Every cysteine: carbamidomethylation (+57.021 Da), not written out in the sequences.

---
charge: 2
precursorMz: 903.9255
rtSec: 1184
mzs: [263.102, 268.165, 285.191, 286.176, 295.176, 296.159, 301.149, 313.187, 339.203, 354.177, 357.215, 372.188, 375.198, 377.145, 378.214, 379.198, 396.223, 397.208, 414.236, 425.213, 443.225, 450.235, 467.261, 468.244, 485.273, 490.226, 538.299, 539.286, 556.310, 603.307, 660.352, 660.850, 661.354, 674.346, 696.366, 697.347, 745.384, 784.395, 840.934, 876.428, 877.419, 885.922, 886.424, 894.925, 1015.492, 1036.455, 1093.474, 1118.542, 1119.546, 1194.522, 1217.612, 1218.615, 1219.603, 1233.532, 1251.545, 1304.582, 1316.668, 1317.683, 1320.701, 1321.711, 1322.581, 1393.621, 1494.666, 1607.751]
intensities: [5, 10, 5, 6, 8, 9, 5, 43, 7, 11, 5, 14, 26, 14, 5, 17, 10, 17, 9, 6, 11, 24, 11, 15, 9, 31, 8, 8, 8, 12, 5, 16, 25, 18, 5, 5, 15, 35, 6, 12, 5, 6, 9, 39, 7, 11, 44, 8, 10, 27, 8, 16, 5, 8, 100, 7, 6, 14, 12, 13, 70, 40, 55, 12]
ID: QAITAAGTGCMAAIDAER
Match probability: 99%
Modified residues: only the fixed ones
Calculated monoisotopic mass: 1805.8400 Da
Error: -2.0 ppm
Explained intensity: 69%
Cleavages seen: 14 of 17
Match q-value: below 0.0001
Measured neutral mass: 1805.836 Da
Interpreted peaks: 268.165 AIT-18 internal | 285.191 a3 | 286.176 AIT internal | 295.176 b3-18 | 296.159 b3-17 | 301.149 TAAG internal | 313.187 b3 | 357.215 AITA internal | 375.198 y3 | 396.223 b4-18 | 397.208 b4-17 | 414.236 b4 | 467.261 b5-18 | 468.244 b5-17 | 485.273 b5 | 490.226 y4 | 538.299 b6-18 | 539.286 b6-17 | 556.310 b6 | 603.307 y5 | 674.346 y6 | 696.366 b8-18 | 697.347 b8-17 | 745.384 y7 | 876.428 y8 | 894.925 parent-18^2+ | 1036.455 y9 | 1093.474 y10 | 1194.522 y11 | 1233.532 y12-18 | 1251.545 y12 | 1304.582 y13-18 | 1322.581 y13 | 1393.621 y14 | 1494.666 y15 | 1607.751 y16

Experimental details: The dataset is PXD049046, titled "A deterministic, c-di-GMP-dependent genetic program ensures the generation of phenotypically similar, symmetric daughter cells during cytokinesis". The biological material was derived from Myxococcus xanthus. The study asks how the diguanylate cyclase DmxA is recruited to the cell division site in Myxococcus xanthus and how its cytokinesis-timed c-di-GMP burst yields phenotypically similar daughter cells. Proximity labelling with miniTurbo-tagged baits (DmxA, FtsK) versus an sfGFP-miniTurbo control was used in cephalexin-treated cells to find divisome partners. Sample conditions: material: cells; treatment: biotin 100 µM and cephalexin 35 µg/ml; time: 4 h; medium: 1% CTT liquid medium; extract: streptavidin enrichment of biotinylated proteins, on-bead tryptic digest. Protease: trypsin. Acquisition details: instrument Orbitrap Exploris 480, fragmentation HCD.